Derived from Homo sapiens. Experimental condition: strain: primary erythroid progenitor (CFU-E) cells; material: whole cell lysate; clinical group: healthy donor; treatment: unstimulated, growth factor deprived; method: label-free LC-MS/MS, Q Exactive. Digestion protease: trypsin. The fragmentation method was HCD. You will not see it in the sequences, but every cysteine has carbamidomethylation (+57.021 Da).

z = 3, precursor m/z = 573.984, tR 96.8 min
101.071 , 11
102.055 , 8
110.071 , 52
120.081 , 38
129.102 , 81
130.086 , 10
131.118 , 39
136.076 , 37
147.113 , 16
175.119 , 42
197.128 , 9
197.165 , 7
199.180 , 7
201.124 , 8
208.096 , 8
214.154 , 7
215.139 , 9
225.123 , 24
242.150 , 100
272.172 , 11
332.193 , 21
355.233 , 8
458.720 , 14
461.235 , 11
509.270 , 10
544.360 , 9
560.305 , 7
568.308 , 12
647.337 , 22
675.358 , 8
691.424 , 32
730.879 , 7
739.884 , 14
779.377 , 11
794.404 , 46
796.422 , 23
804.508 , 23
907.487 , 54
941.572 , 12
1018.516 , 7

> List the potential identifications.
KLENMYHLFQLKR
Estimated probability: 0.99
Next best: nothing close

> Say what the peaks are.
- Q immonium, 101.071
- E immonium, 102.055
- H immonium, 110.071
- F immonium, 120.081
- Y immonium, 136.076
- y1+, 175.119
- b7++, 458.720
- y4+, 544.360
- parent-NH3+++, 568.308
- y10++, 675.358
- y5+, 691.424
- y11-H2O++, 730.879
- y11++, 739.884
- b6+, 779.377
- y12++, 796.422
- y6+, 804.508
- y7+, 941.572

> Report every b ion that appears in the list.
b6 and b7.